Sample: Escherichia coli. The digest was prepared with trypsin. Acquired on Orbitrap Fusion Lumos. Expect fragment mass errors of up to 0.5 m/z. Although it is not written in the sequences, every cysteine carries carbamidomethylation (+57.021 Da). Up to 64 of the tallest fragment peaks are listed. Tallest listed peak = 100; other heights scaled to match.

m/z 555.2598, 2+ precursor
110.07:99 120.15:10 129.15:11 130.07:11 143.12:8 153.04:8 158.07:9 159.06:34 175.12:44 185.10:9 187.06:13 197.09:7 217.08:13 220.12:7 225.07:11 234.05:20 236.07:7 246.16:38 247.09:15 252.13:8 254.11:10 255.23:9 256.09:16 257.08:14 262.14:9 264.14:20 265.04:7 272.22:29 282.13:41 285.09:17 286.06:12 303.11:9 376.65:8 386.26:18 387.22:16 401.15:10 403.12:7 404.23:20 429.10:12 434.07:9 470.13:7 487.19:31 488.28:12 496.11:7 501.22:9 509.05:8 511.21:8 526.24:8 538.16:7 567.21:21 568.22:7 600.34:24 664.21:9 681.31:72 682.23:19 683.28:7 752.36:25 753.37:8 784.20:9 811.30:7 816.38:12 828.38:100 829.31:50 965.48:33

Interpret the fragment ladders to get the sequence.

The precursor has m/z 555.2598 and charge 2+, which gives a neutral mass of 1108.505 Da.

y series read C-terminus first; origin at water plus a proton (19.018):
y1 175.12: +156.10 = R
y2 303.11: +127.99 = K/Q
y3 404.23: +101.12 = T
y4 567.21: +162.98 = Y
y5 681.31: +114.10 = N
y6 828.38: +147.07 = F
y7 965.48: +137.10 = H
Last y -> MH+ (whole peptide): 144.03 = maybe G + S; order not shown

The b ions, taken from the N-terminus, build up from a proton (1.007):
b? 282.13: +281.12 = a gap, left open
b? 429.10: +146.97 = F

Reading, N- to C-terminus: <gap 144.03>HFNYT(K/Q)R (unresolved stretches are given as masses).

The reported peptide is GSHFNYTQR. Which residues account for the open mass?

144.03 = GS (calculated 144.053)
Calculated mass 1108.505 Da; observed 1108.505 Da.

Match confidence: 99%
Peak identities: 175.12 = y1+; 303.11 = y2+; 404.23 = y3+; 567.21 = y4+; 681.31 = y5+; 828.38 = y6+; 965.48 = y7+; 282.13 = b3+; 429.10 = b4+; 272.22 = b5++; 158.07 = y1-NH3+; 285.09 = y2-H2O+; 386.26 = y3-H2O+; 811.30 = y6-NH3+; 264.14 = b3-H2O+; 526.24 = b5-NH3+; 254.11 = a3+; 401.15 = a4+; 110.07 = H immonium; 120.15 = F immonium; 568.22 = y4+ M+1; 682.23 = y5+ M+1; 829.31 = y6+ M+1